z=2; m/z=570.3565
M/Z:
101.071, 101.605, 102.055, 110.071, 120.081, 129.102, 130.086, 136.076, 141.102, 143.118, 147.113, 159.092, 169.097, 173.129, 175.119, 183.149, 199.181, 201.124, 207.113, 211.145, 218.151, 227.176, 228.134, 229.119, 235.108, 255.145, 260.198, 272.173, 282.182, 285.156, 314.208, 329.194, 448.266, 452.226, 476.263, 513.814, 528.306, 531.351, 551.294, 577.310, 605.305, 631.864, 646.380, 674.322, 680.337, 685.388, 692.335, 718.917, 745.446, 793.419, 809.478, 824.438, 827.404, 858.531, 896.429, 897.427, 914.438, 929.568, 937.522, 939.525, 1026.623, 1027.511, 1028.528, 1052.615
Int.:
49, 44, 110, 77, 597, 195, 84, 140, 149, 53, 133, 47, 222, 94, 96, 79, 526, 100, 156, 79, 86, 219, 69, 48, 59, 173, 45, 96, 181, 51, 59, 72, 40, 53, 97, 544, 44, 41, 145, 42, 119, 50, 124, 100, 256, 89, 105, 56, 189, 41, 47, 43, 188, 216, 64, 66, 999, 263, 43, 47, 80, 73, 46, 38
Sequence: IPALVDSLIAK
ID confidence: near certain, 99%
Runners-up: -
Error: +2.0 ppm
Order not fixed by the main ion series: S7-L8
Ion assignments: {"129.102": "y1-H2O", "130.086": "y1-NH3", "147.113": "y1", "183.149": "a2", "201.124": "y2-NH3", "211.145": "b2", "218.151": "y2", "282.182": "b3", "314.208": "y3-NH3", "513.814": "y10++", "531.351": "y5", "646.380": "y6", "745.446": "y7", "809.478": "b8", "858.531": "y8", "929.568": "y9", "1026.623": "y10"}

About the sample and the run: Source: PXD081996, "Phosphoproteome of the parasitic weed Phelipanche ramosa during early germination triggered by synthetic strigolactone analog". The study examines protein phosphorylation changes in conditioned seeds of the root parasitic weed branched broomrape during early germination induced by the synthetic strigolactone analog rac-GR24. Conditioned seeds were treated with GR24 or water for 30 min and 6 h, and peptides before and after phosphopeptide enrichment were profiled. Only one run is deposited here. Recorded for this sample: organism: Phelipanche ramosa; material: seeds. Digest: trypsin. The instrument in this experiment was Orbitrap Exploris 240; ions were fragmented by HCD.